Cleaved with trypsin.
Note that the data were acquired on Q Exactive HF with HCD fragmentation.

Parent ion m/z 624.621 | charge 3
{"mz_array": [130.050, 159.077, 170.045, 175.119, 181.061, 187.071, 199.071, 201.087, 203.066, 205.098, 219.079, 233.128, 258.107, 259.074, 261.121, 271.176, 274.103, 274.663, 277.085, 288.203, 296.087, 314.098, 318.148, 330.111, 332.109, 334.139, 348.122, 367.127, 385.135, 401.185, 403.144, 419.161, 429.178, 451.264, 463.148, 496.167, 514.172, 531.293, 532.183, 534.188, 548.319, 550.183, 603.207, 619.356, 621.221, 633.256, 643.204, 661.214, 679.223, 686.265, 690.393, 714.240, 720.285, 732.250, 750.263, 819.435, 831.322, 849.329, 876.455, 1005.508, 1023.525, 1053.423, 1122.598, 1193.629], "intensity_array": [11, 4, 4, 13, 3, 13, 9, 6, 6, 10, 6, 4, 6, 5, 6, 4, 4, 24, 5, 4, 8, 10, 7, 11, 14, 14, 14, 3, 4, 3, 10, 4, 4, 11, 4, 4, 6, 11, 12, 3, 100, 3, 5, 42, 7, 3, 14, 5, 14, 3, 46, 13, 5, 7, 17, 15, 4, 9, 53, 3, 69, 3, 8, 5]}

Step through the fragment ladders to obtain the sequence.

Precursor m/z 624.621, charge 3+, neutral mass 1870.841 Da.

y ions read from the C-terminal end; the starting point is water plus a proton (19.018):
y1 175.119: +156.101 = R
y2 288.203: +113.084 = L/I
y3 451.264: +163.061 = Y
y4 548.319: +97.055 = P
y5 619.356: +71.037 = A
y6 690.393: +71.037 = A
y7 819.435: +129.042 = E
y8 876.455: +57.020 = G
y9 1023.525: +147.070 = F
y10 1122.598: +99.073 = V
y11 1193.629: +71.031 = A
What is left from the last y ion to MH+: 678.22 = a gap of unknown composition

b-ion series, N-terminus onward, starting at 1.007 (a proton):
b1 130.050: +129.043 = possibly E
b3 332.109: +202.059 = tentatively A + M, or D + S, order unknown
b4 403.144: +71.035 = A
b5 532.183: +129.039 = E
b6 679.223: +147.040 = M(+15.99)
b7 750.263: +71.040 = A
b8 849.329: +99.066 = V
b10 1053.423: +204.094 = tentatively F + G, order unknown

That gives [gap 129.043][gap 202.059]AEM[Oxidation]AVFGEAAPYLR; these steps do not settle the rest. L = Leu or Ile.

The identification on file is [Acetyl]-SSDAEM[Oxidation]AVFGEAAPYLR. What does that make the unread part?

[Acetyl]-S weighs 129.043, for the gap of 129.043.
SD weighs 202.059, for the gap of 202.059.
Total: 1870.841 Da calculated, 1870.841 Da from the precursor.

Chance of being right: 0.99
Assignments:
  130.050 b1+
  159.077 internal DA-CO
  175.119 y1+
  187.071 internal DA
  199.071 b2-H2O+
  201.087 internal AE
  203.066 internal SD
  205.098 internal FG
  219.079 internal M[Oxidation]A
  233.128 internal PY-CO
  258.107 internal GEA
  259.074 internal EM[Oxidation]-H2O
  261.121 internal PY
  271.176 y2-NH3+
  274.103 internal SDA
  274.663 y4++
  277.085 internal EM[Oxidation]
  288.203 y2+
  314.098 b3-H2O+
  318.148 internal M[Oxidation]AV
  330.111 internal AEM[Oxidation]-H2O
  332.109 b3+
  334.139 internal FGE
  348.122 internal AEM[Oxidation]
  385.135 b4-H2O+
  403.144 b4+
  419.161 internal AEM[Oxidation]A
  451.264 y3+
  463.148 internal DAEM[Oxidation]
  531.293 y4-NH3+
  532.183 b5+
  548.319 y4+
  619.356 y5+
  661.214 b6-H2O+
  679.223 b6+
  686.265 b7-CH4SO+
  690.393 y6+
  732.250 b7-H2O+
  750.263 b7+
  819.435 y7+
  831.322 b8-H2O+
  849.329 b8+
  876.455 y8+
  1005.508 y9-H2O+
  1023.525 y9+
  1053.423 b10+
  1122.598 y10+
  1193.629 y11+